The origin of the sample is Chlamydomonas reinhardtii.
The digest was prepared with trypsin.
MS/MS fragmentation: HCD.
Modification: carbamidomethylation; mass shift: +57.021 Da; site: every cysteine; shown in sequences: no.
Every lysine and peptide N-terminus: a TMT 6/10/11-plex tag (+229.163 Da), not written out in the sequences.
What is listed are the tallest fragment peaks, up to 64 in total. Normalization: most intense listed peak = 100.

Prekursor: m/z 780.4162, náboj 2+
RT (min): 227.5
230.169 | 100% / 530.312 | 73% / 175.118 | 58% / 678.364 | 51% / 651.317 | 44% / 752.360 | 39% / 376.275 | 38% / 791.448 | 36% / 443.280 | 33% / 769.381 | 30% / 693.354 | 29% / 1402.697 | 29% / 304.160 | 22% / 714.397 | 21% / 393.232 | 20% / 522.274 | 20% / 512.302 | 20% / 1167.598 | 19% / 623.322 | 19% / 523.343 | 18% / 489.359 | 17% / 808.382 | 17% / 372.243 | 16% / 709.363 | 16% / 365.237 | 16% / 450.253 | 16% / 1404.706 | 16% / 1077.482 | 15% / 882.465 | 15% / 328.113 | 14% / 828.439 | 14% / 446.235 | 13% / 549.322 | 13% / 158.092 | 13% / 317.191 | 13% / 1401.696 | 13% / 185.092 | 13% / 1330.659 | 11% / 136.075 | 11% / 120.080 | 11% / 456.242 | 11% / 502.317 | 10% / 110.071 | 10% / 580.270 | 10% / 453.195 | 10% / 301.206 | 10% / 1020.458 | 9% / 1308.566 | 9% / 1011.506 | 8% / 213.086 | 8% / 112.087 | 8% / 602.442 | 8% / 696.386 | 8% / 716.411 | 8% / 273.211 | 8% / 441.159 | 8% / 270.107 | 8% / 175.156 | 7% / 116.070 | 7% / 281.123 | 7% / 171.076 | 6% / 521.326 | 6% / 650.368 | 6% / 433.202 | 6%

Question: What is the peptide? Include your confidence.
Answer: YGVELPPEEAAR, probability 0.99

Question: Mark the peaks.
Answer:
- 175.12: y1 +R
- 317.19: y3 +AA
- 446.24: y4 +E
- 769.38: y7 +PPE
- 882.47: y8 +L
- 1011.51: y9 +E
- 1167.60: y11 +GV
- 393.23: b1 +Y
- 450.25: b2 +G
- 549.32: b3 +V
- 678.36: b4 +E
- 791.45: b5 +L
- 158.09: y1-NH3
- 752.36: y7-NH3
- 365.24: a1
- 521.33: a3
- 650.37: a4
- 453.20: int. PPEE
- 112.09: imm R-NH3
- 136.08: imm Y
- 230.17: tag ion

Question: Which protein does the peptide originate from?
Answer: Uncharacterized protein (CHLRE_08g371000v5, A0A2K3DH78), residues 480 to 491.

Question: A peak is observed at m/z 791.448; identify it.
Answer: The signal at m/z 791.448 corresponds to b5, namely the first 5 residues (YGVEL), charge 1+.